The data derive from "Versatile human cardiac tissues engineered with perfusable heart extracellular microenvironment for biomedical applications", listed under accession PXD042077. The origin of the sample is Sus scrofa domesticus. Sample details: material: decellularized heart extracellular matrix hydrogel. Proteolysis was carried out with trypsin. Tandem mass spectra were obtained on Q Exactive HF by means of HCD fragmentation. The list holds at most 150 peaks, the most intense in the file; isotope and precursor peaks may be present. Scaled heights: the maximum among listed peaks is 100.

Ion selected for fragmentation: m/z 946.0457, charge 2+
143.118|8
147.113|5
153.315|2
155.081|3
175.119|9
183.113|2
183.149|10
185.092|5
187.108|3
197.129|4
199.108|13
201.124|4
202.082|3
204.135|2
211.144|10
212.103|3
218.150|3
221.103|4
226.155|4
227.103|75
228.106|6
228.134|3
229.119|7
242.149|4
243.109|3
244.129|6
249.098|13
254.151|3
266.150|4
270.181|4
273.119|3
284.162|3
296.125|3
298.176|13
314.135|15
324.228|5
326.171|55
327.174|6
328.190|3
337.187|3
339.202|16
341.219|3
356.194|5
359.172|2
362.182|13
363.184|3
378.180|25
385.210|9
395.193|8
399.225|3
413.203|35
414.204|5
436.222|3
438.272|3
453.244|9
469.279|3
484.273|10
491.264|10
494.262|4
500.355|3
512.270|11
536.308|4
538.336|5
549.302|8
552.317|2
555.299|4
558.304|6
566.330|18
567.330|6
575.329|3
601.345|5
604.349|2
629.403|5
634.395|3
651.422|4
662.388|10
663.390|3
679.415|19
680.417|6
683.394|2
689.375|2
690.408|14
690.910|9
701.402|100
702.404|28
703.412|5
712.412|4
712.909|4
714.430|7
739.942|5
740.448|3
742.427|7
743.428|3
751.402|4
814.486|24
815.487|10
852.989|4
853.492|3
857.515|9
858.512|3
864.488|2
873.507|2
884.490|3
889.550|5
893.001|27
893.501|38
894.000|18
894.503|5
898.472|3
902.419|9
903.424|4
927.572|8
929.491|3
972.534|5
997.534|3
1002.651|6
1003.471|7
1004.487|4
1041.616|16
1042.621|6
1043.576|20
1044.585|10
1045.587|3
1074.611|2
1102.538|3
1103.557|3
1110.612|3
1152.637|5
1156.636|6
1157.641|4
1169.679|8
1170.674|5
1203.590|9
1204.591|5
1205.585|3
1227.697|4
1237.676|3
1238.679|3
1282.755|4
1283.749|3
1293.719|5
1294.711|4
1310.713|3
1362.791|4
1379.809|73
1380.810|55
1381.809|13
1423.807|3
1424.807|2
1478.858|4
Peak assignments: 147.113 y1 +K | 218.150 y2 +A | 378.180 y3 +C(cam) | 491.264 y4 +I | 604.349 y5 +L | 701.402 y6 +P | 814.486 y7 +L | 927.572 y8 +L | 1041.616 y9 +N | 1169.679 y10 +Q | 1282.755 y11 +L | 1379.809 y12 +P | 690.408 y12^2 | 739.942 y13^2 +V | 852.989 y15^2 +PE | 187.108 b2 +VS | 284.162 b3 +P | 413.203 b4 +E | 512.270 b5 +V | 201.124 y2-17 | 1152.637 y10-17 | 1362.791 y12-17 | 266.150 b3-18 | 395.193 b4-18 | 494.262 b5-18 | 385.210 a4 | 484.273 a5 | 296.125 internal SPE-18 | 314.135 internal SPE | 324.228 internal LLP | 326.171 internal PEV | 339.202 internal PLQ | 341.219 internal NLL | 356.194 internal LQN | 438.272 internal VPLQ | 453.244 internal PLQN | 469.279 internal LQNL | 536.308 internal PEVPL | 555.299 internal PLIC(cam)A | 566.330 internal PLQNL | 679.415 internal PLQNLL | 327.174 internal PEV isotope | 414.204 b4 isotope | 567.330 internal PLQNL isotope | 680.417 internal PLQNLL isotope | 690.910 y12^2 isotope | 702.404 y6 isotope | 703.412 y6 2nd isotope | 740.448 y13^2 isotope | 815.487 y7 isotope | 853.492 y15^2 isotope | 1042.621 y9 isotope | 1170.674 y10 isotope | 1283.749 y11 isotope | 1380.810 y12 isotope | 1381.809 y12 2nd isotope
Best candidate: VSPEVPLQNLLPLIC(cam)AK
Chance of being right: 90%
Elemental formula: C86H147N21O24S
Monoisotopic mass: 1890.0649 Da
Mass error: +6.3 ppm
Measured neutral mass: 1890.077 Da
Residues whose order the peaks leave open: V1-S2